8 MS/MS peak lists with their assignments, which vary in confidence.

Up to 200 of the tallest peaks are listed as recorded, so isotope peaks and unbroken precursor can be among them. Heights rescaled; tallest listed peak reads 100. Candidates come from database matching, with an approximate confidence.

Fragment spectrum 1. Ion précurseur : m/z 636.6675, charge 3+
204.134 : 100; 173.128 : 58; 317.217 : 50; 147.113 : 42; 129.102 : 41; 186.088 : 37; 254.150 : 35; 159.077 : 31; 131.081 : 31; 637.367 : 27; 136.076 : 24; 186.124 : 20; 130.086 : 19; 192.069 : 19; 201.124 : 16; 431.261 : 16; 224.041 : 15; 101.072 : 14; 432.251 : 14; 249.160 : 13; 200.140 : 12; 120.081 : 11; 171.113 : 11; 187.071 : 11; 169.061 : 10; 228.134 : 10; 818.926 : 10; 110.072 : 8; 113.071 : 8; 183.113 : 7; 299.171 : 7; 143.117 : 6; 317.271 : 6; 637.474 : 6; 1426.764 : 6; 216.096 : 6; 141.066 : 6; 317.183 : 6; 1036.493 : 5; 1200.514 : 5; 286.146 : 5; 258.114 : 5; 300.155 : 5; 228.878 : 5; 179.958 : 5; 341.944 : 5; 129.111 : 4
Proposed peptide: not identified

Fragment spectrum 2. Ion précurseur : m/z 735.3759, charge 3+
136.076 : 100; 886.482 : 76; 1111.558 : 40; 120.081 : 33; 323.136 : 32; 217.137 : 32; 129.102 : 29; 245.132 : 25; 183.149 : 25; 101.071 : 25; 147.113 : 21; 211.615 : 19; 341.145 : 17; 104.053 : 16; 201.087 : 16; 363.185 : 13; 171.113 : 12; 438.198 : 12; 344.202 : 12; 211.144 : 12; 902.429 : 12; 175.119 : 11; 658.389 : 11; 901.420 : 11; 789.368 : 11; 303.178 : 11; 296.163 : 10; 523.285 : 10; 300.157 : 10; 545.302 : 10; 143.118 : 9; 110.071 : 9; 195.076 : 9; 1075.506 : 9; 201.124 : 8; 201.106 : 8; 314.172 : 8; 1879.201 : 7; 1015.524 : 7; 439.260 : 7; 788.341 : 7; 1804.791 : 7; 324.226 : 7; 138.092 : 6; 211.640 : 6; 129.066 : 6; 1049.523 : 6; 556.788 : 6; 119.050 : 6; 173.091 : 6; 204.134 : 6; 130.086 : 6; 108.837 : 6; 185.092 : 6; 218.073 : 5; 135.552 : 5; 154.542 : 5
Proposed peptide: no peptide assigned

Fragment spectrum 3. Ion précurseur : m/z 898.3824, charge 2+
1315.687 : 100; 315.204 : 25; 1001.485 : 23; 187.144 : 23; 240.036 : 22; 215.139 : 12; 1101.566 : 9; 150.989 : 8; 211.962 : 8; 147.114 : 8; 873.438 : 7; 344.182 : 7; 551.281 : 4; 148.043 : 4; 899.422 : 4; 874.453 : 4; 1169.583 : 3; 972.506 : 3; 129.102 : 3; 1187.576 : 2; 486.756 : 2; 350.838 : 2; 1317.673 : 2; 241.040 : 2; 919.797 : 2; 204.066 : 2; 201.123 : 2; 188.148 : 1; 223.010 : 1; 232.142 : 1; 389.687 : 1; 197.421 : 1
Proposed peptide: no peptide assigned

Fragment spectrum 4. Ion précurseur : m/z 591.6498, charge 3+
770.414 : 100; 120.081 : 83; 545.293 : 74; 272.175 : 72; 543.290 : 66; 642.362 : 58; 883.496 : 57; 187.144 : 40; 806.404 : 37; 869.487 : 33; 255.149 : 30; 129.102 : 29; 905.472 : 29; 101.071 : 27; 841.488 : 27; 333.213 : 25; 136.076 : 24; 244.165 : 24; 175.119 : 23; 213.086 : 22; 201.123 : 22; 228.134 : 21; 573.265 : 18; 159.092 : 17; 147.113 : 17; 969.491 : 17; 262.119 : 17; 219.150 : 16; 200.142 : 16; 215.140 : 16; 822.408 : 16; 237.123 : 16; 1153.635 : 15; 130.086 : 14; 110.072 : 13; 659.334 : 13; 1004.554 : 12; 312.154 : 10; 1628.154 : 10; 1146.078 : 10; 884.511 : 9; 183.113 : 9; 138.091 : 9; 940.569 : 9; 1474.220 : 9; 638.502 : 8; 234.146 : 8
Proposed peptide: SLAAILDAVEEDGRVSK
Est. probability: 55%
Explained peaks:
| m/z | ion |
|---|---|
| 129.102 | y1-18 |
| 130.086 | y1-17 |
| 147.113 | y1 |
| 183.113 | b2-18 |
| 201.123 | b2 |
| 234.146 | y2 |
| 244.165 | a3 |
| 333.213 | y3 |
| 659.334 | y12(2+) |
| 770.414 | b15(2+) |

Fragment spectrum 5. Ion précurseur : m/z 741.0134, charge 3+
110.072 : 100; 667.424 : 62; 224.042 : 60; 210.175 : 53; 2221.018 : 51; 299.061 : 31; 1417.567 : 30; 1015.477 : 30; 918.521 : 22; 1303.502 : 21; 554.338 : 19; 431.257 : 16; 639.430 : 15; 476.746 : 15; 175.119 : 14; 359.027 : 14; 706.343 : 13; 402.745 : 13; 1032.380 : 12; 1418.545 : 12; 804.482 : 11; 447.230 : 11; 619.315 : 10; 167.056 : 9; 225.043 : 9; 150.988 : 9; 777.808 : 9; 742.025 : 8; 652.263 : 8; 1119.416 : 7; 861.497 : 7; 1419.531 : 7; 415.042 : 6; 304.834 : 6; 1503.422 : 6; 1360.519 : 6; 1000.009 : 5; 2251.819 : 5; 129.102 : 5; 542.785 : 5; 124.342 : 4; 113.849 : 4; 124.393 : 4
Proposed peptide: unidentified

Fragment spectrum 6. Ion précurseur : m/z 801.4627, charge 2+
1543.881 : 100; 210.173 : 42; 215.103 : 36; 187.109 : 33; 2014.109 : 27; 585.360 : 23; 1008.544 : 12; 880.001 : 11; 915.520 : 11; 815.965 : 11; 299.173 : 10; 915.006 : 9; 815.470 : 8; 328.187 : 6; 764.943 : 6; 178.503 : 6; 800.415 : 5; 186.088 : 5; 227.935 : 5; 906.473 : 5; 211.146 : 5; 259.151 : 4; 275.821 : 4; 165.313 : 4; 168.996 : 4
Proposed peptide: unknown

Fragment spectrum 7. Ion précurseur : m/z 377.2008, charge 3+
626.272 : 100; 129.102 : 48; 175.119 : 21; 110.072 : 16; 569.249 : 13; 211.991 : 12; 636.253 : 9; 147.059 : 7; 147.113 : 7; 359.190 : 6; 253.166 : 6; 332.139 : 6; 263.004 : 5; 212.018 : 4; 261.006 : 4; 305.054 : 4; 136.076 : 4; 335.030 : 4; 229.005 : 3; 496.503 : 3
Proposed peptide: not identified

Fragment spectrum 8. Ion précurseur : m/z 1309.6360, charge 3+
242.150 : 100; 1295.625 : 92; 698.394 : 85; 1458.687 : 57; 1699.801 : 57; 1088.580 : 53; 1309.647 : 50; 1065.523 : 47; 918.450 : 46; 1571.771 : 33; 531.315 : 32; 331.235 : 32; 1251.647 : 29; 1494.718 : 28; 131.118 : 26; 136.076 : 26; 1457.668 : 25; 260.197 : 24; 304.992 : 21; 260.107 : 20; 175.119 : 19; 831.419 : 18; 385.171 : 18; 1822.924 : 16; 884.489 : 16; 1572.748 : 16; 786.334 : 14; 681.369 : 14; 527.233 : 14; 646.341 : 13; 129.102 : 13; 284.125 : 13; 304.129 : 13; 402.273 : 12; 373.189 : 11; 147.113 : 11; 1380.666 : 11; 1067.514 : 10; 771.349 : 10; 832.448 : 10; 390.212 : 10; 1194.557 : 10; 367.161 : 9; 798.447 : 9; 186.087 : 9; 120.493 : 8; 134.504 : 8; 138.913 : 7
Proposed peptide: unknown

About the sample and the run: Biological source: Bacillus subtilis subsp. subtilis str. 168. enzyme=trypsin. Spectra were acquired on Q Exactive.